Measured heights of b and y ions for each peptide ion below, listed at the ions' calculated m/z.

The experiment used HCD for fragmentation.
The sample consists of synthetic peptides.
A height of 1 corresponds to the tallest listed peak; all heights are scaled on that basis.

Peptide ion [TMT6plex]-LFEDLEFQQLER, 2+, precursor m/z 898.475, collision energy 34
175.119[0.68] (y1) / 304.162[0.08] (y2) / 343.254[0.87] (b1) / 417.246[0.10] (y3) / 490.323[0.32] (b2) / 545.304[0.09] (y4) / 619.365[0.27] (b3) / 673.363[0.10] (y5) / 734.392[1.00] (b4) / 820.431[0.41] (y6) /
847.476[0.24] (b5) / 949.474[0.14] (y7) / 976.519[0.71] (b6) / 1062.558[0.73] (y8) / 1123.587[0.23] (b7) / 1177.585[0.26] (y9) / 1251.646[0.18] (b8) / 1306.627[0.22] (y10) / 1379.704[0.09] (b9) / 1453.696[0.46] (y11) /
1492.788[0.03] (b10) / 1621.831[0.12] (b11)

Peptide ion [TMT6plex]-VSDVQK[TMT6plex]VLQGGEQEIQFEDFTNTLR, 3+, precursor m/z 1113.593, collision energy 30
175.119[0.24] (y1) / 288.203[0.07] (y2) / 329.239[0.31] (b1) / 389.251[0.05] (y3) / 416.271[0.08] (b2) / 503.294[0.08] (y4) / 531.298[0.71] (b3) / 558.345[0.29] (b6(2+)) / 604.341[0.13] (y5) / 607.879[0.57] (b7(2+)) /
630.366[0.10] (b4) / 664.421[0.74] (b8(2+)) / 728.450[0.96] (b9(2+)) / 751.410[0.89] (y6) / 756.961[0.25] (b10(2+)) / 758.425[0.11] (b5) / 785.472[0.20] (b11(2+)) / 849.993[0.54] (b12(2+)) / 866.437[0.32] (y7) / 914.022[0.42] (b13(2+)) /
978.544[1.00] (b14(2+)) / 995.479[0.28] (y8) / 1035.086[0.79] (b15(2+)) / 1063.013[0.03] (y18(2+)) / 1142.548[0.41] (y9) / 1172.649[0.19] (b17(2+)) / 1214.751[0.13] (b7) / 1237.171[0.29] (b18(2+)) / 1270.606[0.53] (y10) / 1291.177[0.07] (y20(2+)) /
1294.684[0.61] (b19(2+)) / 1327.835[0.12] (b8) / 1355.206[0.07] (y21(2+)) / 1368.218[0.07] (b20(2+)) / 1383.690[0.25] (y11) / 1404.740[0.37] (y22(2+)) / 1418.742[0.05] (b21(2+)) / 1455.894[0.09] (b9) / 1475.764[0.03] (b22(2+)) / 1505.770[0.21] (y24(2+)) /
1582.829[0.12] (b24(2+)) / 1640.792[0.12] (y13) / 1698.979[0.03] (b12) / 1769.834[0.04] (y14) / 1826.856[0.04] (y15) / 1883.877[0.11] (y16)

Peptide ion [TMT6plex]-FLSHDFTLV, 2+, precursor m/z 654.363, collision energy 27
231.170[0.05] (y2) / 332.218[0.03] (y3) / 357.710[0.03] (b4(2+)) / 415.224[0.38] (b5(2+)) / 479.286[0.01] (y4) / 488.758[0.46] (b6(2+)) / 490.323[0.01] (b2) / 539.282[1.00] (b7(2+)) / 577.355[0.04] (b3) / 595.824[0.40] (b8(2+)) /
714.414[0.05] (b4) / 829.441[0.08] (b5) / 976.509[0.05] (b6) / 1077.557[0.03] (b7)

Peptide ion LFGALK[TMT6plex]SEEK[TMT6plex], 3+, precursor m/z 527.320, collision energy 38
261.160[0.15] (b2) / 318.181[0.20] (b3) / 376.276[0.43] (y1) / 389.218[0.02] (b4) / 505.318[0.29] (y2) / 539.829[0.45] (y5(2+)) / 596.371[0.31] (y6(2+)) / 631.890[0.11] (y7(2+)) / 634.361[0.10] (y3) / 660.400[1.00] (y8(2+)) /
721.393[0.27] (y4) / 733.935[0.22] (y9(2+))

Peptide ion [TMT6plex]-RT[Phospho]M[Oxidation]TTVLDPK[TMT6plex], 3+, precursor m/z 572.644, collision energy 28
237.168[0.10] (y2(2+)) / 284.146[0.10] (b2(2+)) / 294.681[0.02] (y3(2+)) / 357.664[0.03] (b3(2+)) / 376.276[0.07] (y1) / 408.188[0.05] (b4(2+)) / 458.712[0.06] (b5(2+)) / 473.328[1.00] (y2) / 508.246[0.15] (b6(2+)) / 564.788[0.26] (b7(2+)) /
588.355[0.18] (y3) / 622.301[0.66] (b8(2+)) / 701.440[0.13] (y4) / 800.508[0.06] (y5) / 901.556[0.03] (y6) / 1149.639[0.01] (y8) / 1243.595[0.01] (b8)

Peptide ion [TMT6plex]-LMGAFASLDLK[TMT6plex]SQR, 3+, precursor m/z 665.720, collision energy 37
175.119[0.25] (y1) / 303.178[0.03] (y2) / 343.254[0.28] (b1) / 374.237[0.03] (y4(2+)) / 390.210[0.06] (y3) / 430.779[1.00] (y5(2+)) / 474.295[0.13] (b2) / 488.293[0.05] (y6(2+)) / 531.316[0.09] (b3) / 544.835[0.03] (y7(2+)) /
588.351[0.05] (y8(2+)) / 602.353[0.28] (b4) / 623.869[0.05] (y9(2+)) / 697.404[0.06] (y10(2+)) / 732.922[0.04] (y11(2+)) / 747.467[0.04] (y4) / 749.422[0.19] (b5) / 761.433[0.18] (y12(2+)) / 803.476[0.09] (b11(2+)) / 820.459[0.11] (b6) /
826.953[0.32] (y13(2+)) / 846.992[0.04] (b12(2+)) / 860.552[0.08] (y5) / 907.491[0.09] (b7) / 911.021[0.13] (b13(2+)) / 975.578[0.05] (y6) / 1020.575[0.01] (b8) / 1088.662[0.03] (y7) / 1135.602[0.18] (b9) / 1175.695[0.05] (y8) /
1246.732[0.05] (y9) / 1393.800[0.03] (y10) / 1521.859[0.01] (y12)

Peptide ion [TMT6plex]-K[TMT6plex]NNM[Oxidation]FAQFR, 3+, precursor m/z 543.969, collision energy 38
175.119[1.00] (y1) / 294.218[0.23] (b1(2+)) / 322.187[0.13] (y2) / 351.239[0.26] (b2(2+)) / 408.261[0.68] (b3(2+)) / 481.778[0.23] (b4(2+)) / 521.283[0.23] (y4) / 555.312[0.16] (b5(2+)) / 590.831[0.13] (b6(2+)) / 654.860[0.10] (b7(2+)) /
668.352[0.23] (y5)

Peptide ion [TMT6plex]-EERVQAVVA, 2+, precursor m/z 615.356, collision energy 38
189.123[0.19] (y2) / 359.213[0.08] (b1) / 372.216[0.06] (b4(2+)) / 436.245[0.19] (b5(2+)) / 471.764[0.49] (b6(2+)) / 488.255[0.05] (b2) / 521.298[1.00] (b7(2+)) / 570.832[0.55] (b8(2+)) / 644.357[0.02] (b3) / 742.457[0.05] (y7) /
743.425[0.03] (b4) / 871.484[0.11] (b5) / 942.521[0.07] (b6) / 1041.589[0.10] (b7)